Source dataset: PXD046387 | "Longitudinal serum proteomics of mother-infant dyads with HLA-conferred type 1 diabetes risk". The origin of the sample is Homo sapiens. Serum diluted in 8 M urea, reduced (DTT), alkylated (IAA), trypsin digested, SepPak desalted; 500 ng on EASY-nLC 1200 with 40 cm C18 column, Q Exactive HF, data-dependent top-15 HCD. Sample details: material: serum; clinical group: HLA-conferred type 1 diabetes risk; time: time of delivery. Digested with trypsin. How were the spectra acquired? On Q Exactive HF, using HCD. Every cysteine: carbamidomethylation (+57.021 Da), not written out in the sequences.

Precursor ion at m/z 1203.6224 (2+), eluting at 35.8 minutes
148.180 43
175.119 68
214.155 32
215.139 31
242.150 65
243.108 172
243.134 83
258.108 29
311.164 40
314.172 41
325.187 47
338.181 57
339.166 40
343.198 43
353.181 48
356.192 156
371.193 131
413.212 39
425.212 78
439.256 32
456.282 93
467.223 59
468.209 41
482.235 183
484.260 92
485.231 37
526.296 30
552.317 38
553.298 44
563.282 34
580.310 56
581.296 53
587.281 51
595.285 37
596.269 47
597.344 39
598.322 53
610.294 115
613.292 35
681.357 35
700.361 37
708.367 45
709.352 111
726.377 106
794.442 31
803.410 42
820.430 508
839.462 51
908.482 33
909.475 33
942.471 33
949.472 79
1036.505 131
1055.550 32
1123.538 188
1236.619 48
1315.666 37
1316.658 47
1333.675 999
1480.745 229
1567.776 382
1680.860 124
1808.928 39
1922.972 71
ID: LEAGINQLSFPLSSEPIQGSYR (0.99)
PTMs: none
Calculated monoisotopic mass: 2405.2227 Da
Cleavages seen: 19 of 21
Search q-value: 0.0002
Neutral mass: 2405.230 Da
Stretches of unproven order: L1-E2, P16-I17
Interpreted peaks: 175.119 y1+, 214.155 int(QL-CO), 215.139 a2+, 242.150 int(QL), 243.108 int(NQ), 243.134 b2+, 258.108 int(EAG), 314.172 b3+, 338.181 y2+, 343.198 a4+, 353.181 b4-H2O+, 356.192 int(INQ), 371.193 b4+, 413.212 int(GINQ), 425.212 y3+, 482.235 y4+, 580.310 b6-H2O+, 581.296 b6-NH3+, 598.322 b6+, 610.294 y5+, 708.367 b7-H2O+, 709.352 b7-NH3+, 726.377 b7+, 803.410 y7-NH3+, 820.430 y7+, 839.462 b8+, 908.482 b9-H2O+, 909.475 b9-NH3+, 949.472 y8+, 1036.505 y9+, 1055.550 b10-H2O+, 1123.538 y10+, 1236.619 y11+, 1315.666 y12-H2O+, 1316.658 y12-NH3+, 1333.675 y12+, 1480.745 y13+, 1567.776 y14+, 1680.860 y15+, 1808.928 y16+, 1922.972 y17+